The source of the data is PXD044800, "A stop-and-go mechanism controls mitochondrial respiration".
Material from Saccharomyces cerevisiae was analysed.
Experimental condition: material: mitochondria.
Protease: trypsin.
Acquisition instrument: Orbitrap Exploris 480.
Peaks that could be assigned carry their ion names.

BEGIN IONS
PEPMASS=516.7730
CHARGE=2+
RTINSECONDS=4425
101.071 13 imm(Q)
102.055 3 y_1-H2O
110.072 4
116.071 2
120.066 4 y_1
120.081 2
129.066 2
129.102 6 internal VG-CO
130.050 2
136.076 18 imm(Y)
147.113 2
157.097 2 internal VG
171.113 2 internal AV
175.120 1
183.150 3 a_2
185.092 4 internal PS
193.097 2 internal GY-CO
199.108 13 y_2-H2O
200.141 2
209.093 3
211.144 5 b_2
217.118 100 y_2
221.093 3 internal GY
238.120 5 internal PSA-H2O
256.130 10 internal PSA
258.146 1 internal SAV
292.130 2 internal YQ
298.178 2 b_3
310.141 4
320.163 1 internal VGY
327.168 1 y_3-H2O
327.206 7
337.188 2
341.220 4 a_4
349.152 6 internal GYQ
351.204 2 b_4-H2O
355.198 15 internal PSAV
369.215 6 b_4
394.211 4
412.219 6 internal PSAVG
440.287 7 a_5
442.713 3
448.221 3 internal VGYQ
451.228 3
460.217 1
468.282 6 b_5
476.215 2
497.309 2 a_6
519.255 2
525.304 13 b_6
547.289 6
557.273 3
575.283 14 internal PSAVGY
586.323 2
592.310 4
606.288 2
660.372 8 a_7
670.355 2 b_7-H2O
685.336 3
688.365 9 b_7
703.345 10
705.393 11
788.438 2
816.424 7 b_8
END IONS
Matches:
- IPSAVGYQPT	very strong, 99%
Molecular formula: C47H73N11O15
Calculated mass: 1031.5288 Da
Mass error: +2.6 ppm
Cleavages seen: 8 of 9
Protein match: ATP synthase subunit beta, mitochondrial (ATP2, P00830)
Protein positions: 308-317
Protein's organism: Saccharomyces cerevisiae
Neutral mass: 1031.531 Da
Specificity: one end was not made by the enzyme